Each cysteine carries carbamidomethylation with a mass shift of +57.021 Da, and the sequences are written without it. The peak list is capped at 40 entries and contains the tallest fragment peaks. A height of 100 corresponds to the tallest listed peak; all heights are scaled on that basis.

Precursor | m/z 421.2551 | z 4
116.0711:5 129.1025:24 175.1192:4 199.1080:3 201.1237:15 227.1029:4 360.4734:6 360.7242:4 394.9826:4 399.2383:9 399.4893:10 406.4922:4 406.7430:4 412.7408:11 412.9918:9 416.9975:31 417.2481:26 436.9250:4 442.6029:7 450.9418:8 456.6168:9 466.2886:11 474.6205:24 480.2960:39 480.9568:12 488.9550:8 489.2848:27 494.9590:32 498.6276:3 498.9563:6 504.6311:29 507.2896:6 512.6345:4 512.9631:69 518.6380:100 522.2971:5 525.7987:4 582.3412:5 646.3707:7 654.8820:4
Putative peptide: KDIQLARRIRGERA
Posterior probability: 0.60
Marked peaks:
ion	m/z
b_2-17	227.10
y_12(4+)	360.47
y_12(4+)+i	360.72
parent-17(4+)	417.00
parent-17(4+)+i	417.25
y_11(3+)	442.60
y_12(3+)	480.30
y_13(3+)	518.64
y_11-17(2+)	654.88

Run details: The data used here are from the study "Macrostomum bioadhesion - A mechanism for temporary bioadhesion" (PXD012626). Taxon: Macrostomum lignano. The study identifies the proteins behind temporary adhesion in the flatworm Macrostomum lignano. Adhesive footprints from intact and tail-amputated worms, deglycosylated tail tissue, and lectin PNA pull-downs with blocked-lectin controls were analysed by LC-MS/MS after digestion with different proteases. Experimental condition: strain: DV1; material: tail tissue; extract: deglycosylated. Proteins were cut into peptides with Lys-N. Mass spectrometer: Q Exactive. Fragmentation method: HCD.